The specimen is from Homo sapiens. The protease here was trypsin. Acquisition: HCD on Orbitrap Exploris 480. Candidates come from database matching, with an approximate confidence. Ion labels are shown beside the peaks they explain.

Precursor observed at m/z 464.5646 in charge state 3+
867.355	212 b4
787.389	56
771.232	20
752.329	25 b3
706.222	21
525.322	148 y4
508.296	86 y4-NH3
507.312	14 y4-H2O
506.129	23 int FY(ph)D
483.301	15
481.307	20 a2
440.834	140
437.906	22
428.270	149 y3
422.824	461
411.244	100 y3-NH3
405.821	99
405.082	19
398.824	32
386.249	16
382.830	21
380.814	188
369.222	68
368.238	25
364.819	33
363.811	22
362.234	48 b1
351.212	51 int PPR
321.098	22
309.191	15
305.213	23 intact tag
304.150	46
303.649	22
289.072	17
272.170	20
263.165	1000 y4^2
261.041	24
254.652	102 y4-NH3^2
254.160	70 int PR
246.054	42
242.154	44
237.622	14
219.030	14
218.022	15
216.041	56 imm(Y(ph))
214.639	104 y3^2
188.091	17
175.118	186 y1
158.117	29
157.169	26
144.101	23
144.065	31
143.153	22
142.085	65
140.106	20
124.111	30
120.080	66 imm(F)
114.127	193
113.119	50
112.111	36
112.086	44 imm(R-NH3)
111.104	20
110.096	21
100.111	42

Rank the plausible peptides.
#1 (tmtpro)-GFY(ph)DPPRR	very strong, 99%

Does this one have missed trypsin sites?
1 skipped, after R7.

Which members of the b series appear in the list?
b1, b3 and b4.

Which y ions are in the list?
y1, y3 and y4.